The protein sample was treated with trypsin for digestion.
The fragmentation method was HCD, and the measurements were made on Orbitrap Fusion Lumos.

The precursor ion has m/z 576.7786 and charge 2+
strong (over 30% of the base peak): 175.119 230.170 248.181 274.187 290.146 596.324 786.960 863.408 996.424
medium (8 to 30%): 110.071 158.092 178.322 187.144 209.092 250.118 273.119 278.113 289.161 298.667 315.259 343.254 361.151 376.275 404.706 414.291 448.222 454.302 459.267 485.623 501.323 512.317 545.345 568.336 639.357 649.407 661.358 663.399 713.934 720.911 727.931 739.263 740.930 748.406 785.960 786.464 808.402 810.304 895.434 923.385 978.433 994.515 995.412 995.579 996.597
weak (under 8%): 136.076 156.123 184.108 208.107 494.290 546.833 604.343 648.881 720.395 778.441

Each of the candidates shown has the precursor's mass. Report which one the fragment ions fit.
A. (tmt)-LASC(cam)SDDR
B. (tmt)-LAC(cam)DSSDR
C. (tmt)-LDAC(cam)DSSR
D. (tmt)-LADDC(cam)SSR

A, sequence (tmt)-LASC(cam)SDDR. Matched b and y ions by option: 10 for A, 8 for B, 4 for C and 6 for D.

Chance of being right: 99%
Assigned peaks:
y1	175.12
y2	290.15
y6	739.26
y7	810.30
b1	343.25
b2	414.29
b3	501.32
b4	661.36
b6	863.41
b7	978.43
y1-NH3	158.09
y2-NH3	273.12
a1	315.26
intact tag	230.17